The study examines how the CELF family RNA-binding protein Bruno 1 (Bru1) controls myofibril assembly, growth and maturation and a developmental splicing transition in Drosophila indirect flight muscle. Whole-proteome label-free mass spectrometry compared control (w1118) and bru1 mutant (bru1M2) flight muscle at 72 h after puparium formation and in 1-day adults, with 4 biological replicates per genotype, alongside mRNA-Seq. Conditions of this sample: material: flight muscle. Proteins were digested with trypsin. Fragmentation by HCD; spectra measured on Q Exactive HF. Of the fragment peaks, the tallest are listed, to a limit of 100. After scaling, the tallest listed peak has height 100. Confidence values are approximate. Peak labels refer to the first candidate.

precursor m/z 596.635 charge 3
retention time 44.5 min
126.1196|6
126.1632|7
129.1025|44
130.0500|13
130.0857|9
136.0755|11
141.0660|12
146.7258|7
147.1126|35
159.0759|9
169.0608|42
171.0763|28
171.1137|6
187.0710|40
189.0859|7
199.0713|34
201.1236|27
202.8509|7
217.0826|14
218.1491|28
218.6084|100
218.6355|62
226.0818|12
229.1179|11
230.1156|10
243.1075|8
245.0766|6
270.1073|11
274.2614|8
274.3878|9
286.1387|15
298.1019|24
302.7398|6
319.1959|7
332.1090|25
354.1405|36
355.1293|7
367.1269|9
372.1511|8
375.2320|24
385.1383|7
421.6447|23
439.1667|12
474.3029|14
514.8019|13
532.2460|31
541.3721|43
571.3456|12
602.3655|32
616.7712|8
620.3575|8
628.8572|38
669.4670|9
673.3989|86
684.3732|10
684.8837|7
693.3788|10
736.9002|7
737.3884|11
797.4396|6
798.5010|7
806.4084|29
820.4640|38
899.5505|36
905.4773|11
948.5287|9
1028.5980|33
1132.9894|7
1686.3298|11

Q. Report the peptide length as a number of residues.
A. Residue count: 16.

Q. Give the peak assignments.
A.
147.1126  y1 +K
218.1491  y2 +A
541.3721  y5 +PII
669.4670  y6 +K
798.5010  y7 +E
899.5505  y8 +T
1028.5980  y9 +E
514.8019  y9^2+
571.3456  y10^2+ +L
628.8572  y11^2+ +D
693.3788  y12^2+ +E
736.9002  y13^2+ +S
187.0710  b2 +EG
129.1025  y1-18
130.0857  y1-17
201.1236  y2-17
684.3732  y12-18^2+
169.0608  b2-18
298.1019  b3-18
385.1383  b4-18
159.0759  a2
332.1090  int. SED

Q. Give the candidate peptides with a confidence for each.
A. EGESEDLETEKPIIAK
How sure: 0.99